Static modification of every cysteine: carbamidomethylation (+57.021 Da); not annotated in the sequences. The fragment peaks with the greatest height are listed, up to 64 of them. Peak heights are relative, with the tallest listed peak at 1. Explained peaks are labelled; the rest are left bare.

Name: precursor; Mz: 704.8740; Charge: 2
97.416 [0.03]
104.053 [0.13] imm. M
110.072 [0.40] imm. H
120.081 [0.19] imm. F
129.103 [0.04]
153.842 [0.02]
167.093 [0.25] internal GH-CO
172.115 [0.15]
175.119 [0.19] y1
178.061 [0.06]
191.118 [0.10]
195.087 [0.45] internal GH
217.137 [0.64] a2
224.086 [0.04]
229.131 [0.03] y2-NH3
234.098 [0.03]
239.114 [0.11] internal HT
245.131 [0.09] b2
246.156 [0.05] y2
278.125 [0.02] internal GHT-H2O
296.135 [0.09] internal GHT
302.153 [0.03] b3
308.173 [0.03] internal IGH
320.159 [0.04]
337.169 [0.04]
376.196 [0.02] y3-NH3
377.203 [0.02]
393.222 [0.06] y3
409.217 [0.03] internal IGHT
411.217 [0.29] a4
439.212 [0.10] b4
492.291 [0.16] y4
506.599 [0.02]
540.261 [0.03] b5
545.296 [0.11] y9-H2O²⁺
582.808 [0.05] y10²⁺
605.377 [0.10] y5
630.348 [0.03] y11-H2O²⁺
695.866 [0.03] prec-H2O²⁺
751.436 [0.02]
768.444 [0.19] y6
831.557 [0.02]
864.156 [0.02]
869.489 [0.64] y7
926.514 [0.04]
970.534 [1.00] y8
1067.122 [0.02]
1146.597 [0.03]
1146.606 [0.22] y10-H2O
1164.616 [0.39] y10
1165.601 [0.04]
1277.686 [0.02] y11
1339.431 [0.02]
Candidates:
- MIGHTTYLVFAR | confident
Molecular formula: C65H101N17O16S | Intensity explained: 89% | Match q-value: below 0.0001 | Source protein: Putative tRNA methyltransferase complex GCD14 subunit (NVIE_025600, A0A060HNW9) | Residues: 240-251 | Precursor neutral mass: 1407.733 Da

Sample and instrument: Sample: Nitrososphaera viennensis EN76. Sample conditions: strain: EN76; material: cells; treatment: copper limitation (TETA chelator); time: 13 days; extract: TRIzol protein extract. enzyme=trypsin. The mass spectrometer was Q Exactive Plus. Note that fragments of known charge are reported as if singly charged.